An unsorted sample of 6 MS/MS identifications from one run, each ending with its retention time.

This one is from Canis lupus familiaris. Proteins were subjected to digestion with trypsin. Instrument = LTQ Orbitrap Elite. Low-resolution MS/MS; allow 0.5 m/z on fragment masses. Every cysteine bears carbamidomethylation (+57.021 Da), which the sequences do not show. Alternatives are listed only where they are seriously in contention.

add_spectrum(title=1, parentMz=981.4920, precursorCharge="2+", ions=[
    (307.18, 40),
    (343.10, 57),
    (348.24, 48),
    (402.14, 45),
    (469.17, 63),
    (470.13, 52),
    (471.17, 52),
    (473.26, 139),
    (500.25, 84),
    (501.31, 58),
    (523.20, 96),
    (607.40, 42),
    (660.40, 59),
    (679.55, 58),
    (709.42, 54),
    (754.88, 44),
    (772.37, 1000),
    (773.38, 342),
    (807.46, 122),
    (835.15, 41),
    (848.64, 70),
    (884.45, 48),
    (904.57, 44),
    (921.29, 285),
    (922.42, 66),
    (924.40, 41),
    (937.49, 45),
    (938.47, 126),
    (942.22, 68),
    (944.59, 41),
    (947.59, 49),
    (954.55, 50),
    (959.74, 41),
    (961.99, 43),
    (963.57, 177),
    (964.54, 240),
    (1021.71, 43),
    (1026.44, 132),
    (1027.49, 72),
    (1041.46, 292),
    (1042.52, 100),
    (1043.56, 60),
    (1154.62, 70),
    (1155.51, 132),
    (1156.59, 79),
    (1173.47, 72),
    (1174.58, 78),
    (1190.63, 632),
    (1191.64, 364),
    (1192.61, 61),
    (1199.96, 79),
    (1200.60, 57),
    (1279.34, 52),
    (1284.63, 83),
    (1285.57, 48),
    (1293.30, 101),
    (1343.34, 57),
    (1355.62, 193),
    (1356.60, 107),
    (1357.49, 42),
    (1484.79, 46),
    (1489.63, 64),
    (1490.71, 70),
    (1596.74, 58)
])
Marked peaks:
473.26 y4
772.37 y7
1041.46 y10
1155.51 y11
1284.63 y12
1355.62 y13
1596.74 y15
848.64 y16++
607.40 b5
807.46 b7
921.29 b8
1190.63 b11
1489.63 b14
343.10 y3-NH3
348.24 b3-H2O
660.40 b6-H2O
1173.47 b11-NH3
773.38 y7 iso1
922.42 b8 iso1
1042.52 y10 iso1
1156.59 y11 iso1
1191.64 b11 iso1
1285.57 y12 iso1
1490.71 b14 iso1
Candidate sequences:
  HEVLKAENPGDPSDLQGR (firm, 99%)
tR = 48.1 min

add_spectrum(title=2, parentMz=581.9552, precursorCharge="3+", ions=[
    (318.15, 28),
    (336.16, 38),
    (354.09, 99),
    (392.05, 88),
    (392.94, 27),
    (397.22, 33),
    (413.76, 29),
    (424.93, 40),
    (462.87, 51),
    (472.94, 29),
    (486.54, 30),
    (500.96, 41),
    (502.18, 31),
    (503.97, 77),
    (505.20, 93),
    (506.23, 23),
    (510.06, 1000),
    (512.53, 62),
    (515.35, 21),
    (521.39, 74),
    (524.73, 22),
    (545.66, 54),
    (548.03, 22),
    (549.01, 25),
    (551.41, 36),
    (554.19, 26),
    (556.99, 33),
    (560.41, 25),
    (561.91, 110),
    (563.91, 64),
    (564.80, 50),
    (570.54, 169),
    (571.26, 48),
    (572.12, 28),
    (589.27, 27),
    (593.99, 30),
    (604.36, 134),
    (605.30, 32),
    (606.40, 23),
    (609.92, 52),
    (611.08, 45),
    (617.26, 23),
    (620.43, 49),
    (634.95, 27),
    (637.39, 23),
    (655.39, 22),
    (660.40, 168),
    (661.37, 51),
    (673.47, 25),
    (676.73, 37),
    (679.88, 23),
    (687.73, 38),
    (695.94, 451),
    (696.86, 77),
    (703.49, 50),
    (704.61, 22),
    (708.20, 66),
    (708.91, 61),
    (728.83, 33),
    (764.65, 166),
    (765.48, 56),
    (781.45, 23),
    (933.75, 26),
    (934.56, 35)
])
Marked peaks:
392.05 y3
505.20 y4
604.36 y5
703.49 y6
660.40 y11++
695.94 y12++
764.65 y13++
510.06 y13+++
354.09 b3
570.54 b10++
561.91 b10-H2O++
392.94 y3 iso1
506.23 y4 iso1
605.30 y5 iso1
704.61 y6 iso1
Candidate sequences:
  SEHATERETVVLGCR (firm, 99%)
tR = 44.0 min

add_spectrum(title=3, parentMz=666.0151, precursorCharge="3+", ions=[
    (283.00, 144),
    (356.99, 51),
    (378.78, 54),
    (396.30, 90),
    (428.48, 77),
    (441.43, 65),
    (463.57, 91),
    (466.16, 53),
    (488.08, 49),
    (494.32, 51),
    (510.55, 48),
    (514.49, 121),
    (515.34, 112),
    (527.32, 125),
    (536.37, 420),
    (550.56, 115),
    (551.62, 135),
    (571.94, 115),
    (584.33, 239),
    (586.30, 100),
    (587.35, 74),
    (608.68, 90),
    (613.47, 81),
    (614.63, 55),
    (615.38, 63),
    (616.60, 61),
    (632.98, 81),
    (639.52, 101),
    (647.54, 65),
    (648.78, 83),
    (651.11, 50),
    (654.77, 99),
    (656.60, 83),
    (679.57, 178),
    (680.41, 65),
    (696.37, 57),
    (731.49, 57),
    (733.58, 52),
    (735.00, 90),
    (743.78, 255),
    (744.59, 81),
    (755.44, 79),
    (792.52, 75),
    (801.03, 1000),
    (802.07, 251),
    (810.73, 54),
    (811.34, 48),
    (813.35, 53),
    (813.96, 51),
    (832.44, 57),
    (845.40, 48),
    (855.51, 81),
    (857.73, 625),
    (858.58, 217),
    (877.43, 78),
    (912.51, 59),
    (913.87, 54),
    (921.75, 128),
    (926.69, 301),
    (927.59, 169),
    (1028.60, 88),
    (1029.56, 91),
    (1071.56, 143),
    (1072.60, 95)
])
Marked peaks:
584.33 y5
1029.56 y9
586.30 y11++
651.11 y12++
679.57 y13++
743.78 y14++
801.03 y15++
857.73 y16++
921.75 y17++
283.00 b3
396.30 b4
696.37 b7
755.44 b15++
494.32 b5-NH3
Candidate sequences:
  GPQLDQGEAAVAFKPTPNR (firm, 99%)
tR = 72.0 min

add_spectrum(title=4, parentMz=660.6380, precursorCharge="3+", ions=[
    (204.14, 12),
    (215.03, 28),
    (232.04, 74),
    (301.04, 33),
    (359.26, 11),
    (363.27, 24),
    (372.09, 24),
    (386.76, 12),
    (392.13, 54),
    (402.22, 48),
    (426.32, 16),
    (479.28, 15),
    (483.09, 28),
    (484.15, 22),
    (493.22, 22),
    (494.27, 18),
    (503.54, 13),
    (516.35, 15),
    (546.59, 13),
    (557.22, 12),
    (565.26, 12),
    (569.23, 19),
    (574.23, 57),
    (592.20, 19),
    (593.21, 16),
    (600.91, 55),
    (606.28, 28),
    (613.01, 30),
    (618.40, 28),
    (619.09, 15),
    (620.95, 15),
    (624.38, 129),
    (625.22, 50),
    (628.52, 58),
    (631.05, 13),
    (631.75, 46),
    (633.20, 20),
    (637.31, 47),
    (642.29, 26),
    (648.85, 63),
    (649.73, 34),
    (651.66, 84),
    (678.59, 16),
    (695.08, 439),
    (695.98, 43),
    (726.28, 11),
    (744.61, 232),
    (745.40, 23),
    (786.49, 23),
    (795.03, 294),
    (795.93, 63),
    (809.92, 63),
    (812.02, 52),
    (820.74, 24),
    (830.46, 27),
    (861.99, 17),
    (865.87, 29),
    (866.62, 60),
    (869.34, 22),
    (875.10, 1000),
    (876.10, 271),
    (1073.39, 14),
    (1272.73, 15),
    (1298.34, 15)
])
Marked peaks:
363.27 y3
606.28 y5
600.91 y10++
651.66 y11++
695.08 y12++
744.61 y13++
795.03 y14++
875.10 y15++
232.04 b2
392.13 b3
642.29 y11-H2O++
865.87 y15-H2O++
574.23 b5-H2O
Candidate sequences:
  ACCTVSTSQELHKDTSR (firm, 99%)
tR = 38.2 min

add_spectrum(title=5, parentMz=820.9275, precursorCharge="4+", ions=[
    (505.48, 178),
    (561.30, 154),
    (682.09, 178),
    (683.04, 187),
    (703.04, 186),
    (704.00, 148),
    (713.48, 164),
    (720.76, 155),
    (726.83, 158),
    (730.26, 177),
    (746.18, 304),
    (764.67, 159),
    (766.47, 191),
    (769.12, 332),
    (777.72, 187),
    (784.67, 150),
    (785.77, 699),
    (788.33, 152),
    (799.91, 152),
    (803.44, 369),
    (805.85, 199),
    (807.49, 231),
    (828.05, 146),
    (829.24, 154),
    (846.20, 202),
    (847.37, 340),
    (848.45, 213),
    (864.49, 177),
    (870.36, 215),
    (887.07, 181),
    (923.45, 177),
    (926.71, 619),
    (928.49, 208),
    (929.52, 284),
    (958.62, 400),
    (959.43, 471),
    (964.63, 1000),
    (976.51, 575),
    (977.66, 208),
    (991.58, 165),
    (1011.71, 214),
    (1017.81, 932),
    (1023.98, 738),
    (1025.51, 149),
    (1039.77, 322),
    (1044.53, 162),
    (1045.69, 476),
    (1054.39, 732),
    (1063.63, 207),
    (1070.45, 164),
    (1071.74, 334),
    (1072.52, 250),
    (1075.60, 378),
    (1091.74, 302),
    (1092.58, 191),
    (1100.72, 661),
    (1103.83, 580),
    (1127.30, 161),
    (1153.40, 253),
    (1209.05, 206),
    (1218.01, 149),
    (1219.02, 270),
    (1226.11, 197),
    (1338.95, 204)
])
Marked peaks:
746.18 y6
847.37 y7
976.51 y8
1075.60 y9
928.49 y16++
1100.72 y20++
713.48 b15++
1054.39 b21++
1103.83 b22++
1153.40 b23++
1218.01 b24++
964.63 b28+++
769.12 b23+++ or b16-H2O++
848.45 y7 iso1
977.66 y8 iso1
Candidate sequences:
  LVSKPTTGPEAGGTEEVPIKDVVETNEIDQK (firm, 99%)
tR = 87.0 min

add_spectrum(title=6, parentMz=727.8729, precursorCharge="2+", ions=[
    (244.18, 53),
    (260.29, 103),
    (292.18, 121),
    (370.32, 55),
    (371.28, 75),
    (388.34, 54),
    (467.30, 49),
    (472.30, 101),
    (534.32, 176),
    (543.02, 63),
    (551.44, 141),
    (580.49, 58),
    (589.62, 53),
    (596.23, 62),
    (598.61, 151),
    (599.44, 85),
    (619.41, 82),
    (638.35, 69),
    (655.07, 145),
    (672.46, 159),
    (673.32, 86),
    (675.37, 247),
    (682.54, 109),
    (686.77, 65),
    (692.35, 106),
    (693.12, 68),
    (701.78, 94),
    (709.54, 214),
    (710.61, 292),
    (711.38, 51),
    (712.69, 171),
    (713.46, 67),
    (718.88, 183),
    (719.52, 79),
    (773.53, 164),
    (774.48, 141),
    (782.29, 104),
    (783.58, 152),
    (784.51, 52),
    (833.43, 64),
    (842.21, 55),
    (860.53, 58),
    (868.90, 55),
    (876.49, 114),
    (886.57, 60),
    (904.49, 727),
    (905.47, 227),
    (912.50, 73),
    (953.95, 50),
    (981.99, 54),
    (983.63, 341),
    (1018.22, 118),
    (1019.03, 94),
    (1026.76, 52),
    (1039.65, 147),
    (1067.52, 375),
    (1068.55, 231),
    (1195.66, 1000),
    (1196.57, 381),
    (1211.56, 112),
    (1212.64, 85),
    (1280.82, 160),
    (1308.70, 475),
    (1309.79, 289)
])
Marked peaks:
260.29 y2
388.34 y3
551.44 y4
682.54 y5
783.58 y6
912.50 y7
983.63 y8
1211.56 y10
244.18 b2
472.30 b4
672.46 b6
773.53 b7
904.49 b8
1067.52 b9
1195.66 b10
598.61 b10++
1308.70 b11
655.07 b11++
370.32 y3-H2O
371.28 y3-NH3
886.57 b8-H2O
876.49 a8
1039.65 a9
534.32 b9++ or y4-NH3
718.88 precursor-H2O++
673.32 b6 iso1
784.51 y6 iso1
905.47 b8 iso1
1068.55 b9 iso1
1196.57 b10 iso1
1212.64 y10 iso1
1309.79 b11 iso1
Candidate sequences:
  SRVEAETMYQIK (firm, 99%)
tR = 59.4 min